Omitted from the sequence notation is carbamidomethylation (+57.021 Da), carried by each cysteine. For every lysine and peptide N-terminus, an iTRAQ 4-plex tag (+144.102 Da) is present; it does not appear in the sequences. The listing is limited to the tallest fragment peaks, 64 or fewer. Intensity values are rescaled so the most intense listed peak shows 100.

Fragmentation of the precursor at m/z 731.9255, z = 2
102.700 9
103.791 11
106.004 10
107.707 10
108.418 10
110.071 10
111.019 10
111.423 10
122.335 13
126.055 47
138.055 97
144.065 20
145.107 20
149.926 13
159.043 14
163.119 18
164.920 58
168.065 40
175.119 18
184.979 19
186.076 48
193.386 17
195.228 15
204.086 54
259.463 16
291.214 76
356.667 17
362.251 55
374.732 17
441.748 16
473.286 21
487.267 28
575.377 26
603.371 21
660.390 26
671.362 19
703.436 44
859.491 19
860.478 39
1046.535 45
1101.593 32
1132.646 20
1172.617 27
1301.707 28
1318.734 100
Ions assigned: 291.214 y1, 362.251 y2, 1046.535 y9, 860.478 y7, 1101.593 b8, 487.267 b7²⁺, 1172.617 b9, 575.377 a3, 660.390 b4, 603.371 b3, 473.286 y3-NH3, 859.491 b6
Interpretation: KGEGAQNQAK
Match confidence: 0.90
PTMs: only the fixed ones
Chemical formula: C53[13C]9H107N18[15N]3O19
Monoisotopic mass: 1461.8265 Da
Explained intensity: 32%
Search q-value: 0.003
Neutral mass: 1461.836 Da
Stretches of unproven order: G2-E3, A5-Q6

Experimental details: The sample was prepared from Mus musculus. Sample conditions: material: sperm; itraq mix: Cmtm4 knockout and wild type. Peptides were produced with trypsin as the protease. Mass spectrometer: Q Exactive.